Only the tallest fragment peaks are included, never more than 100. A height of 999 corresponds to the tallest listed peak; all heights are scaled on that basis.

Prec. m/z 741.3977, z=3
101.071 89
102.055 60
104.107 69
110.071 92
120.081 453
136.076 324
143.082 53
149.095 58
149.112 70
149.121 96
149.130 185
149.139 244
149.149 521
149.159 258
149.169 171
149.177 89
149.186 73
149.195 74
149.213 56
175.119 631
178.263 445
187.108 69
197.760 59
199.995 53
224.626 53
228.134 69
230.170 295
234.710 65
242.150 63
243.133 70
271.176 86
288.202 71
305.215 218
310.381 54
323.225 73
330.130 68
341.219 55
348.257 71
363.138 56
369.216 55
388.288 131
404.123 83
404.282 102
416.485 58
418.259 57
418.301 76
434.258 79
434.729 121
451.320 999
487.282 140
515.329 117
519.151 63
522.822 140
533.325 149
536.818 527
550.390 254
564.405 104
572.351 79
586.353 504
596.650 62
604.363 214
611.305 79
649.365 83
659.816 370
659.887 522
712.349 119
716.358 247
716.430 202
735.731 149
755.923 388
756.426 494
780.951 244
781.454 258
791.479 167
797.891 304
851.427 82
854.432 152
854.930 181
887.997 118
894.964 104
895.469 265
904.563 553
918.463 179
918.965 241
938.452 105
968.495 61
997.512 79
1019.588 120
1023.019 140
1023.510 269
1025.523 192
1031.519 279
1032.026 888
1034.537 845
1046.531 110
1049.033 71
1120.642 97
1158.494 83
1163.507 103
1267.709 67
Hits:
* [TMTpro]-EYDRSFTDLYIQVIR (0.99)
Modifications: a TMTpro tag on the N-terminus
Formula: C95[13C]7H157N23[15N]2O30
Monoisotopic mass: 2221.1704 Da
Precursor mass error: +0.4 ppm
Intensity explained: 33%
Bonds covered: 13 of 14
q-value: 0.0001
Protein: Atypical kinase COQ8A, mitochondrial (Coq8a, Q60936)
Position in protein: 510-524
Species: Mus musculus
Order not shown by the fragments: Y2-D3
Interpreted peaks:
Q immonium	101.071
E immonium	102.055
F immonium	120.081
Y immonium	136.076
y1	175.119
y2-NH3	271.176
y2	288.202
whole tag	305.215
int. IQV	341.219
b1	434.258
b4²⁺	434.729
y4	515.329
b8²⁺	659.816
b3	712.349
b9²⁺	716.358
y12²⁺	755.923
y12²⁺ isotope	756.426
y6	791.479
b10²⁺	797.891
b4-NH3	851.427
b11²⁺	854.432
b11²⁺ isotope	854.930
y14²⁺	894.964
y7	904.563
b12²⁺	918.463
b12²⁺ isotope	918.965
b5-NH3	938.452
y8	1019.588
y9	1120.642
y10	1267.709

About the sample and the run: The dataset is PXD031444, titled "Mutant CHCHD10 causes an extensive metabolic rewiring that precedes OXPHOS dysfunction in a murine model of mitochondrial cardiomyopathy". Sample from Mus musculus. The sample: material: heart. Digest: trypsin. The fragmentation method was HCD, and the measurements were made on Orbitrap Fusion Lumos.